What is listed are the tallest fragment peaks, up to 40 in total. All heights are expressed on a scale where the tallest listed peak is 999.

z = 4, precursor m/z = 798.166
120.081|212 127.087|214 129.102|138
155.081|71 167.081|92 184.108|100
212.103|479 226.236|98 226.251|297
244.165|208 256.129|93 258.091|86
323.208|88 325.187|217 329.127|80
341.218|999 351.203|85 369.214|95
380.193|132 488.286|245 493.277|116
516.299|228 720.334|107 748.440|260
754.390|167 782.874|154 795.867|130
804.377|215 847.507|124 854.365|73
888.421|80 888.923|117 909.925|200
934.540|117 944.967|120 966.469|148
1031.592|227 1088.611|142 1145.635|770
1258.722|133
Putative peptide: GPTIKPC[Carbamidomethyl]PPC[Carbamidomethyl]K[Carbamyl]C[Carbamidomethyl]PAPNLLGGPSVFIFPPK
P(correct): 0.70
Other candidates: GPTIK[Carbamyl]PC[Carbamidomethyl]PPC[Carbamidomethyl]KC[Carbamidomethyl]PAPNLLGGPSVFIFPPK (0.05)
Too few site-determining ions to place the modification firmly.
Peak assignments, taking the likeliest candidate:
120.081  imm. F
127.087  a2
129.102  y1-18
155.081  b2
184.108  internal-PN-28
212.103  internal-PN
244.165  y2
256.129  b3
258.091  internal-PC[Carbamidomethyl]
323.208  y3-18
325.187  internal-PNL
329.127  internal-C[Carbamidomethyl]PA
341.218  y3
351.203  b4-18
369.214  b4
380.193  internal-PAPN
488.286  y4
493.277  internal-PAPNL
516.299  y9^2+
720.334  b12^2+
748.440  y6
754.390  b7
795.867  b14-17^2+
804.377  b14^2+
847.507  y7
909.925  b16^2+
934.540  y8
966.469  b17^2+
1031.592  y9
1088.611  y10
1145.635  y11
1258.722  y12

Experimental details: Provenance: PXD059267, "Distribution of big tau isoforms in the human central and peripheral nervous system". Taxonomy: Homo sapiens. Digest: trypsin. Data were collected with HCD fragmentation on Orbitrap Exploris 480.